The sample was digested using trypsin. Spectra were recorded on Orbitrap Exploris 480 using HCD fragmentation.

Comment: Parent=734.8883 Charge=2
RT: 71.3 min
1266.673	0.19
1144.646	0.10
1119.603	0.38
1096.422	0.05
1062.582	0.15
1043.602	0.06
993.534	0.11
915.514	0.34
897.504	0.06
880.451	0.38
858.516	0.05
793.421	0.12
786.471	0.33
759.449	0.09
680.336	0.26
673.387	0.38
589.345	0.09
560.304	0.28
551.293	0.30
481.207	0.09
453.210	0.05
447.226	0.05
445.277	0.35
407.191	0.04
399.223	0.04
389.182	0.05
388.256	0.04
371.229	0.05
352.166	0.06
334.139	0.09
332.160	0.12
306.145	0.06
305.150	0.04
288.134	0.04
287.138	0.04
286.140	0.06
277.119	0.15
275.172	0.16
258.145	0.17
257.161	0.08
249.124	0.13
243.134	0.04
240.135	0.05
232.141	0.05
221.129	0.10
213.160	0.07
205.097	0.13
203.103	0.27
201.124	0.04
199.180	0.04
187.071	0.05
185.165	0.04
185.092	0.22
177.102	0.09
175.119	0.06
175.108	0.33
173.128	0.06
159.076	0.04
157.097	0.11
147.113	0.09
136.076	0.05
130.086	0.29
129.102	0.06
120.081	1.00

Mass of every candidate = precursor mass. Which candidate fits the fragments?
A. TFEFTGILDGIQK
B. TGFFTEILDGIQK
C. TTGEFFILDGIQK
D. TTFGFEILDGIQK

The answer is D, TTFGFEILDGIQK. Tally of matched b and y ions: 8 for A, 11 for B, 9 for C and 13 for D.

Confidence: 99%
Peak labels:
147.113	y1 +K
275.172	y2 +Q
388.256	y3 +I
445.277	y4 +G
560.304	y5 +D
673.387	y6 +L
786.471	y7 +I
915.514	y8 +E
1062.582	y9 +F
1119.603	y10 +G
1266.673	y11 +F
203.103	b2 +TT
407.191	b4 +FG
129.102	y1-H2O
130.086	y1-NH3
257.161	y2-H2O
258.145	y2-NH3
371.229	y3-NH3
897.504	y8-H2O
185.092	b2-H2O
332.160	b3-H2O
389.182	b4-H2O
175.108	a2
177.102	internal FG-CO
205.097	internal FG
221.129	internal TF-CO
243.134	internal EI
249.124	internal TF
286.140	internal LDG
288.134	internal TFG-H2O
306.145	internal TFG
334.139	internal GFE
352.166	internal FGF
399.223	internal ILDG
447.226	internal GFEI
453.210	internal TFGF
481.207	internal FGFE
120.081	immonium F
Probable co-eluting peptide: FESNMTAEGELISLEGYVGR, charge 3, m/z 734.68; its peaks: y1 175.119, y2 232.141, b2 277.119, y5 551.293, y6 680.336, y7 793.421, y8 880.451, y9 993.534, b10 1096.422